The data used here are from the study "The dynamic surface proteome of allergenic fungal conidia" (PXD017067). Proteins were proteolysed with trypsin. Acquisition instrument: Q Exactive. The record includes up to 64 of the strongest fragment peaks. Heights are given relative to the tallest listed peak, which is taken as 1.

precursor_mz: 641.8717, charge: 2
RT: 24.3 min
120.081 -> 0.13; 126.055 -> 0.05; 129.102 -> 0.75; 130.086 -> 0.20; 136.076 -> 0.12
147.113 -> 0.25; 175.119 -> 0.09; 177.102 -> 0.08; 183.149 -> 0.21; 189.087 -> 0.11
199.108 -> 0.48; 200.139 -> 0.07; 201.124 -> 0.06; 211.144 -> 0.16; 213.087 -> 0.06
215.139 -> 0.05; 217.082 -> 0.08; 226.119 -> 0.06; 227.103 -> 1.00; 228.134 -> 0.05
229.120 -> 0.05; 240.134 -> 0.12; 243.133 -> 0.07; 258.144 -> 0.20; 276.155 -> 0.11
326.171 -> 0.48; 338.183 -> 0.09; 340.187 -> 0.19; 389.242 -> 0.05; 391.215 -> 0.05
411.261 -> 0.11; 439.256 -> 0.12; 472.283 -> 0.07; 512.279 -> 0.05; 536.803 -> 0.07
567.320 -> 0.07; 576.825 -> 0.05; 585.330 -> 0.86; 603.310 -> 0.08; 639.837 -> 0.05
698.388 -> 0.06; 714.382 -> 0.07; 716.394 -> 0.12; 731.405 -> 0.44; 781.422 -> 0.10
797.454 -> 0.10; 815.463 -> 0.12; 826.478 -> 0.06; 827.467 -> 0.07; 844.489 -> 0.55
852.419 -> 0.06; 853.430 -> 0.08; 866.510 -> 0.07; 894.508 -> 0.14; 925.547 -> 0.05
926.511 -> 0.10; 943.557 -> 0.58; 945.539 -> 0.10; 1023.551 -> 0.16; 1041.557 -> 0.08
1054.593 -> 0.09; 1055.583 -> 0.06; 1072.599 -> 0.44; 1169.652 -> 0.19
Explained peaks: y1 +K = 147.113 | y2 +E = 276.155 | y3 +I = 389.242 | y6 +GRE = 731.405 | y7 +I = 844.489 | y8 +V = 943.557 | y8++ = 472.283 | y9 +E = 1072.599 | y9++ = 536.803 | y10 +P = 1169.652 | y10++ = 585.330 | b2 +IP = 211.144 | b3 +E = 340.187 | b4 +V = 439.256 | b8 = 894.508 | y1-H2O = 129.102 | y1-NH3 = 130.086 | y2-H2O = 258.144 | y6-NH3 = 714.382 | y7-H2O = 826.478 | y7-NH3 = 827.467 | y8-H2O = 925.547 | y9-H2O = 1054.593 | y9-NH3 = 1055.583 | a2 = 183.149 | a4 = 411.261 | a8 = 866.510 | internal-PE-CO = 199.108 | internal-EV-CO = 201.124 | internal-EI-CO = 215.139 | internal-PE = 227.103 | internal-EV = 229.120 | internal-EI = 243.133 | internal-PEV = 326.171
Proposed sequence: IPEVIGREIEK - very high, 99%
Modified residues: none
Formula: C57H99N15O18
Monoisotopic mass: 1281.7293 Da
Precursor mass error: -0.3 ppm
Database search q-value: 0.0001
Termini: one end was not made by the enzyme
Residues whose order the peaks leave open: G6-E8